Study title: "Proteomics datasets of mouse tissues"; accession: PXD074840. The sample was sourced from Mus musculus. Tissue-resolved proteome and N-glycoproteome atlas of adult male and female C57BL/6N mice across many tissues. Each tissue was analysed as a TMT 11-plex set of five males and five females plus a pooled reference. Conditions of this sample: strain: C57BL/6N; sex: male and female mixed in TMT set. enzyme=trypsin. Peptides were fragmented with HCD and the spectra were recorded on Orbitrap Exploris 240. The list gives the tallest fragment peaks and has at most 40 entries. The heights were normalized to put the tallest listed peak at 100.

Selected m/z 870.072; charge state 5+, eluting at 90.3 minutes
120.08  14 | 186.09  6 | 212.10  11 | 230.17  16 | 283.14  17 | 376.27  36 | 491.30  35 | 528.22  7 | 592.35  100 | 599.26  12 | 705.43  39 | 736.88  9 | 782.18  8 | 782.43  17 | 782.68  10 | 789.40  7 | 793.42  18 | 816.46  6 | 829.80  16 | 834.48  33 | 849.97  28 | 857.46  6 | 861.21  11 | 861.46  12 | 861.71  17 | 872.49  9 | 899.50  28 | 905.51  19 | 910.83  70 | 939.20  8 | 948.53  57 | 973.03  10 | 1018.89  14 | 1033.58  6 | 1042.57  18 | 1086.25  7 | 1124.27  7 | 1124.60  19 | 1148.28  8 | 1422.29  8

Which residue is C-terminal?
K = lysine.

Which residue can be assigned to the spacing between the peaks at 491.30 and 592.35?
That is a gap of 101.05, so it matches threonine (T) (residue mass 101.05).

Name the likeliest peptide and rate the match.
#1 (+229.16)-MLAEDELRDAVLLVFANK(+229.16)QDLPNAMNAAEITDK(+229.16), 99%

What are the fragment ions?
120.08 (immonium F) | 186.09 (int(AN)) | 212.10 (int(PN)) | 230.17 (intact tag) | 283.14 (int(PNA)) | 376.27 (y1) | 491.30 (y2) | 528.22 (int(PNAMN)) | 592.35 (y3) | 599.26 (int(PNAMNA)) | 705.43 (y4) | 736.88 (b11++) | 789.40 (b5) | 793.42 (b12++) | 816.46 (y5-H2O) | 829.80 (b18+++) | 834.48 (y5) | 849.97 (b13++) | 872.49 (b19+++) | 899.50 (b14++) | 905.51 (y6) | 910.83 (b20+++) | 948.53 (b21+++) | 973.03 (b15++) | 1018.89 (b23+++) | 1042.57 (b24+++) | 1086.25 (b25+++) | 1124.27 (b26+++) | 1124.60 (b26+++ M+1) | 1422.29 (b21++)

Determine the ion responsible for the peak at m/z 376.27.
m/z 376.27, ion y1, the last residue (K), charge 1+.

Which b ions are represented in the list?
b5, b11, b12, b13, b14, b15, b18, b19, b20, b21, b23, b24, b25 and b26.